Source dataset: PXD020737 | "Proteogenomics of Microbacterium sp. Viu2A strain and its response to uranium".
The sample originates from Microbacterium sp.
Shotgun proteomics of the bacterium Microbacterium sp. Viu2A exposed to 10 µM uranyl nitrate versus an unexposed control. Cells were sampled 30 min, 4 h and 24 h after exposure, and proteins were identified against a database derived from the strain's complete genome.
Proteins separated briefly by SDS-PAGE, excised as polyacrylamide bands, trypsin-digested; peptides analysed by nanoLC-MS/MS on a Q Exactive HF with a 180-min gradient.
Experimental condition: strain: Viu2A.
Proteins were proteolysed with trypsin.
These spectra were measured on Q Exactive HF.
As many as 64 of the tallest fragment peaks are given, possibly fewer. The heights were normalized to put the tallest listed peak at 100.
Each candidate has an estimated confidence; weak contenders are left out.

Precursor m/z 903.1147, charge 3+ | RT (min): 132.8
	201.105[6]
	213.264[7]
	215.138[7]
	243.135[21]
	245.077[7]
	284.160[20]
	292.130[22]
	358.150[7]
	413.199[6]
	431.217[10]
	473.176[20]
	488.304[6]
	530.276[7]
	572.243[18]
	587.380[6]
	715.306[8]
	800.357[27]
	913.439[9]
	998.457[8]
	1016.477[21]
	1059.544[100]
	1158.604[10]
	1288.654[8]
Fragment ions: 488.304 -> y4; 587.380 -> y5 +V; 1059.544 -> y9; 1158.604 -> y10 +V; 431.217 -> b4; 530.276 -> b5 +V; 1016.477 -> b9; 284.160 -> b3-H2O; 413.199 -> b4-H2O; 998.457 -> b9-H2O; 215.138 -> internal-TL; 243.135 -> internal-LE; 245.077 -> internal-ED; 292.130 -> internal-YQ
Best hit: STLEVEDEIYQIEVPMEDVVEIK
P(correct): 90%
Elemental formula: C119H191N25O44S; Intensity explained: 70%; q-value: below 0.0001